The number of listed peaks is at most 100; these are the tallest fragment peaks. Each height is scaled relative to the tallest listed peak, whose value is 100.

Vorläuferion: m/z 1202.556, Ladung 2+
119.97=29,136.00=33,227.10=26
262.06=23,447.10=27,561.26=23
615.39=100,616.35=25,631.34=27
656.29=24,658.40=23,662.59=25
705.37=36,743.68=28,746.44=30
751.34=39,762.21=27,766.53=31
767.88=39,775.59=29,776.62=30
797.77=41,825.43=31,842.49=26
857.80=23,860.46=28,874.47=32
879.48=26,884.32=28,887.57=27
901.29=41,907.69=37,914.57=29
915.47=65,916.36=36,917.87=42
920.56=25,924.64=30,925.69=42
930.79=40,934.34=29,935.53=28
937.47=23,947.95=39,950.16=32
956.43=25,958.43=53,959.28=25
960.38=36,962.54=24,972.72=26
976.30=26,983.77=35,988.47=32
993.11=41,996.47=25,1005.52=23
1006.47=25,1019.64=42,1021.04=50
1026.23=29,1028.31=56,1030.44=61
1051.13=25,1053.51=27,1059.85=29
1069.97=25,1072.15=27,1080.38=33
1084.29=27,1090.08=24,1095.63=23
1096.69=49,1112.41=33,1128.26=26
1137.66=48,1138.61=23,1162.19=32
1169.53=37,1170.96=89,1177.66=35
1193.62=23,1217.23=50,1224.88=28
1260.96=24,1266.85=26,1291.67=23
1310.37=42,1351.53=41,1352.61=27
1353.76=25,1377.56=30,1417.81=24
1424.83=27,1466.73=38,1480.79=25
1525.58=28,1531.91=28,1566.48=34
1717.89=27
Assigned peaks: {"a1": 119.97, "imm(Y)": 136.00, "b4 or y3": 447.10, "y5": 615.39, "y5 isotope": 616.35, "y6": 775.59, "b7": 825.43, "y7": 874.47, "b8": 924.64, "b9": 1053.51, "precursor-H2O 2+": 1193.62, "y11": 1351.53, "y11 isotope": 1352.61, "y12": 1480.79}
Candidate peptides:
- M(+15.99)LDALQHVEQYGEVC(+57.02)PANWK [90%]
Formula: C105H158N28O33S2; Matched intensity: 15%; Bond coverage: 6 of 19; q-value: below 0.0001; Protein: Alkyl hydroperoxide reductase/ Thiol specific antioxidant/ Mal allergen, putative (TGME49_217890, A0A125YNG8); Residues: 157-176; Taxon: Toxoplasma gondii; Precursor neutral mass: 2403.097 Da

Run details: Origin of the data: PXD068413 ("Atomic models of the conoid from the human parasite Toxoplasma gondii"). The origin of the sample is Toxoplasma gondii. Digestion was done with trypsin. Acquired on Orbitrap Eclipse. MS2 resolution: low (0.5 m/z tolerance).